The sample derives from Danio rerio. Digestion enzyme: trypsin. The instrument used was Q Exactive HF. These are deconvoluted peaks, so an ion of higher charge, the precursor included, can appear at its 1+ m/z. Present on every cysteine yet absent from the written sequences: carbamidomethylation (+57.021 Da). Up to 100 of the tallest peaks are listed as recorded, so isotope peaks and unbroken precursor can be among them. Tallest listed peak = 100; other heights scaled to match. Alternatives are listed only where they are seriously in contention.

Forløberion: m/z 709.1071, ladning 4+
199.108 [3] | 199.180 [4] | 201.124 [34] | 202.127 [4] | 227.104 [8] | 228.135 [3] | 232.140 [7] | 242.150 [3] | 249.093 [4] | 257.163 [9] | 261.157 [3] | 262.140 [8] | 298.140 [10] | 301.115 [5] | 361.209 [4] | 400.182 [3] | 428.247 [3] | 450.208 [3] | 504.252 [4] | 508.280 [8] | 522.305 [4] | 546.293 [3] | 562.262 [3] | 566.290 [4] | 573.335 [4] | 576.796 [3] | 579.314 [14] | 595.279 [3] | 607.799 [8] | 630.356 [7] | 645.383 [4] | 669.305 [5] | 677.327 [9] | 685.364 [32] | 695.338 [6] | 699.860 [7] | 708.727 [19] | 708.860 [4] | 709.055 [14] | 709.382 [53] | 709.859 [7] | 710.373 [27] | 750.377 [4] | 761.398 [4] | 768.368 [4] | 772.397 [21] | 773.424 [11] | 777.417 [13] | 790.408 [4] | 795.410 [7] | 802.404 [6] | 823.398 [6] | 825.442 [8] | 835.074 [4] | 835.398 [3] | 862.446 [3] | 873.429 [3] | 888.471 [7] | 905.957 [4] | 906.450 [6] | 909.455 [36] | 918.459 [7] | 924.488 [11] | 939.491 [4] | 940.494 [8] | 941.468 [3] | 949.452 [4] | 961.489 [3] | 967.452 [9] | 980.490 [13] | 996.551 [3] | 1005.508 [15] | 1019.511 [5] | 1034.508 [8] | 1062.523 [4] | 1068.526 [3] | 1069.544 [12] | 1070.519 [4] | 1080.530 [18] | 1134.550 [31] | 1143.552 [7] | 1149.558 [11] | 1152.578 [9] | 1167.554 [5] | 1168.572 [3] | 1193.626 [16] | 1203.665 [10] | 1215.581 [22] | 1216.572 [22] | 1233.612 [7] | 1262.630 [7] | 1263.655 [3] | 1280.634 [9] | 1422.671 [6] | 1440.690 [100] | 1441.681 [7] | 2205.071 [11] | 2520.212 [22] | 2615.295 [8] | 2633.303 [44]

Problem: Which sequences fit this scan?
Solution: SLIDSLHEQGSLLPEAYAHSPQVEGR - confident, 99%

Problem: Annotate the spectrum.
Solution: y13 1440.690; y24 2633.303; y8 909.455; b2 201.124; y6 685.364; y23 2520.212; y7 772.397; b10 1080.530; b9-H2O 1005.508; y9 980.490; b11-H2O 1149.558; y20 2205.071; internal PEA 298.140; y19^2+ 1034.508; y24-H2O 2615.295; y11^2+ 607.799; internal PE 227.104; y10 1143.552; b12-H2O 1262.630; y13 13C 1441.681; y2 232.140; b17-H2O^2+ 918.459; y13-H2O 1422.671; y22^3+ 802.404; b11 1167.554; b2 13C 202.127; b10-H2O 1062.523; y17^2+ 905.957; internal HSPQ 450.208; internal PE-CO 199.108; internal QV 228.135

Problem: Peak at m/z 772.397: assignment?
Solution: The signal at m/z 772.397 corresponds to y7, namely the last 7 residues (SPQVEGR), charge 1+.